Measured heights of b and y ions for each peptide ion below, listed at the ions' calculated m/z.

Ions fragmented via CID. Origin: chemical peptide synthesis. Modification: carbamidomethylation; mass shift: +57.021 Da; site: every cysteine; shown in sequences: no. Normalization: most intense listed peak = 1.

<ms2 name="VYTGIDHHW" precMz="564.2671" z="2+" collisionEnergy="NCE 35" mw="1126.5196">
<mass_to_charge>205.097 263.139 342.156 354.167 364.187 382.677 421.208 433.201 462.222 479.215 514.733 534.292 594.242 649.319 707.326 764.347 786.378 865.395 923.437 1028.458</mass_to_charge>
<ab>0.25 0.24 0.12 0.02 0.13 0.06 0.07 0.77 0.16 0.31 0.34 0.13 0.23 0.21 0.14 0.40 0.04 1.00 0.43 0.03</ab>
<label>"y1" "b2" "y2" "y5²⁺" "b3" "y6²⁺" "b4" "y7²⁺" "b8²⁺" "y3" "y8²⁺" "b5" "y4" "b6" "y5" "y6" "b7" "y7" "b8" "y8"</label>
</ms2>

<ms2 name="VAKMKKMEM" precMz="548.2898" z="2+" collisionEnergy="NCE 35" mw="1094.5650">
<mass_to_charge>171.113 279.101 279.675 299.208 343.723 399.190 409.243 410.141 430.248 463.237 473.764 498.756 538.236 558.343 666.331 686.438 797.372 817.479 925.467 946.521 996.504</mass_to_charge>
<ab>0.03 0.03 0.01 0.06 0.01 0.02 0.05 0.05 0.21 1.00 0.81 0.59 0.29 0.05 0.28 0.10 0.50 0.12 0.15 0.05 0.02</ab>
<label>"b2" "y2" "b5²⁺" "b3" "b6²⁺" "y6²⁺" "b7²⁺" "y3" "b4" "y7²⁺" "b8²⁺" "y8²⁺" "y4" "b5" "y5" "b6" "y6" "b7" "y7" "b8" "y8"</label>
</ms2>

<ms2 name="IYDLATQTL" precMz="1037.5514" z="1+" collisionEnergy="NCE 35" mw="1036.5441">
<mass_to_charge>361.208 392.182 462.256 505.266 533.293 576.303 646.377 677.350 761.404 805.409 906.457 924.467</mass_to_charge>
<ab>0.02 0.11 0.09 0.05 0.06 0.27 0.08 0.32 0.08 1.00 0.91 0.01</ab>
<label>"y3" "b3" "y4" "b4" "y5" "b5" "y6" "b6" "y7" "b7" "b8" "y8"</label>
</ms2>

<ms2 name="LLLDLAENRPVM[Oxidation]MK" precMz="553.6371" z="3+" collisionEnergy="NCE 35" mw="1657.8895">
<mass_to_charge>213.098 227.175 278.153 311.159 340.259 389.209 425.189 446.231 455.286 510.752 519.801 524.257 546.270 568.327 568.370 602.812 617.861 621.310 639.408 660.326 691.379 716.868 768.450 773.410 777.411 882.493 891.454 1020.497 1038.594 1091.534 1204.618</mass_to_charge>
<ab>0.01 0.07 0.01 0.01 0.01 0.01 0.01 0.01 0.01 0.02 0.02 0.01 0.04 0.01 0.01 0.04 0.01 0.01 0.01 0.15 0.01 1.00 0.01 0.06 0.01 0.01 0.01 0.01 0.01 0.01 0.01</ab>
<label>"y3²⁺" "b2" "y2" "y5²⁺" "b3" "y6²⁺" "y3" "y7²⁺" "b4" "y8²⁺" "b9²⁺" "y4" "y9²⁺" "b10²⁺" "b5" "y10²⁺" "b11²⁺" "y5" "b6" "y11²⁺" "b12²⁺" "y12²⁺" "b7" "y13²⁺" "y6" "b8" "y7" "y8" "b9" "y9" "y10"</label>
</ms2>

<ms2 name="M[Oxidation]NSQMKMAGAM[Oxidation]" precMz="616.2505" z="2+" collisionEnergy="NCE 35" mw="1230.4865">
<mass_to_charge>237.090 262.086 294.112 312.646 349.118 365.149 378.166 434.180 442.195 469.698 477.176 496.189 498.209 533.728 608.217 624.284 736.312 755.325 867.352 883.383 938.389 970.415 995.411 1066.448 1084.458</mass_to_charge>
<ab>0.17 0.13 0.25 0.01 0.07 0.12 0.01 0.02 0.04 0.03 0.15 0.17 0.04 0.47 1.00 0.19 0.07 0.24 0.18 0.19 0.46 0.22 0.15 0.70 0.02</ab>
<label>"y2" "b2" "y3" "y6²⁺" "b3" "y4" "y7²⁺" "b7²⁺" "y8²⁺" "b8²⁺" "b4" "y5" "b9²⁺" "b10²⁺" "b5" "y6" "b6" "y7" "b7" "y8" "b8" "y9" "b9" "b10" "y10"</label>
</ms2>